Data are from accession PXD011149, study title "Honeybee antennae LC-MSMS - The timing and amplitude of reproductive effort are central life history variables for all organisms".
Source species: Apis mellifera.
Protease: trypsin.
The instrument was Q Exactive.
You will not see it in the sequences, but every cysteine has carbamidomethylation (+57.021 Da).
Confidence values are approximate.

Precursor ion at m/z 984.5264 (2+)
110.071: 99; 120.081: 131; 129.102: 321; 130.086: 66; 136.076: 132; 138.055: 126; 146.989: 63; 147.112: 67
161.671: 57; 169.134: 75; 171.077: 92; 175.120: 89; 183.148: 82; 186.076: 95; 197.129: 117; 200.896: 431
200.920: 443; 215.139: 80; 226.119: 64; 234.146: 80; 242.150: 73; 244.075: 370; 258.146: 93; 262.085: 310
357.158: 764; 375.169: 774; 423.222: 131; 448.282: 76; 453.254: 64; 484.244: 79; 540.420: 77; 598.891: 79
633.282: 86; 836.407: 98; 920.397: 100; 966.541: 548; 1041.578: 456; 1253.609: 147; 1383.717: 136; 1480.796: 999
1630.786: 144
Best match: CTLIPGDGIGPEISIAVQK - 0.90
Formula: C86H146N22O28S
Explained intensity: 48%
Peaks accounted for: 147.112 = y(1)+; 1480.796 = y(15)+; 262.085 = b(2)+; 375.169 = b(3)+; 129.102 = y(1)-H2O+; 130.086 = y(1)-NH3+; 258.146 = y(2)-NH3+; 244.075 = b(2)-H2O+; 357.158 = b(3)-H2O+; 197.129 = internal-TL-H2O; 215.139 = internal-TL